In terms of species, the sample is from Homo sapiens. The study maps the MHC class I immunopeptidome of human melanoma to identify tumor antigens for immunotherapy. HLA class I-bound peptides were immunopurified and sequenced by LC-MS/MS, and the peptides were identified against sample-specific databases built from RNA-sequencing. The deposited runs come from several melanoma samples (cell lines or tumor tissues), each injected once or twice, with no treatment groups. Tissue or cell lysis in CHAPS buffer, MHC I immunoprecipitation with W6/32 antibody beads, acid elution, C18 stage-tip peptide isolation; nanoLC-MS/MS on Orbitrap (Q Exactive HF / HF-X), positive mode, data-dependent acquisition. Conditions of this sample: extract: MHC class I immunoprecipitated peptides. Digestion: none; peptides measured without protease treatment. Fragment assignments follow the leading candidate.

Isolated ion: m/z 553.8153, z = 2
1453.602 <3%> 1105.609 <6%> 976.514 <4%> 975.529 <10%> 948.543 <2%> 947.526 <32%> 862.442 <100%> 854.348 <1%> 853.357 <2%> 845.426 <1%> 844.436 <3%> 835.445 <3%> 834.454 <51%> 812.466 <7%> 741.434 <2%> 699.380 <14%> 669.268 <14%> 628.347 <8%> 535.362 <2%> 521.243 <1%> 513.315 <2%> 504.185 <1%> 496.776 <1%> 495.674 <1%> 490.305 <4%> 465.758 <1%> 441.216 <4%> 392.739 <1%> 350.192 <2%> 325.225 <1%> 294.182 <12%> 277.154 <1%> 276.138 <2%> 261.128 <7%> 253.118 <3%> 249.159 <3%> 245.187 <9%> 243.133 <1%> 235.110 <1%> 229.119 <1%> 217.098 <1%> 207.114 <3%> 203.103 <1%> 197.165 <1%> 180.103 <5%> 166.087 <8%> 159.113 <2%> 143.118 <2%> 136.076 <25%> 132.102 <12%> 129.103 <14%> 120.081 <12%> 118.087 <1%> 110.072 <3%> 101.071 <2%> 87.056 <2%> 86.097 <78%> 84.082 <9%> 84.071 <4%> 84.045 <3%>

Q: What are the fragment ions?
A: y1 132.10, y2 245.19, b4 513.32, b5 628.35, b6 699.38, b6^2 350.19, b7 862.44, b8 975.53, b7-H2O 844.44, a7 834.45, AY-CO internal 207.11, VE internal 229.12, AY internal 235.11, YI-CO internal 249.16, YI internal 277.15, imm E-H2O 84.05, imm K-NH3 84.08, imm L/I 86.10, imm Y 136.08

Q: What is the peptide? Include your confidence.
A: KRVEDAYIL
Posterior probability: 0.99
Not ruled out: n/a

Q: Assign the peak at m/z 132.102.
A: Peak m/z 132.102 -> y1: the last residue (L), charge 1+.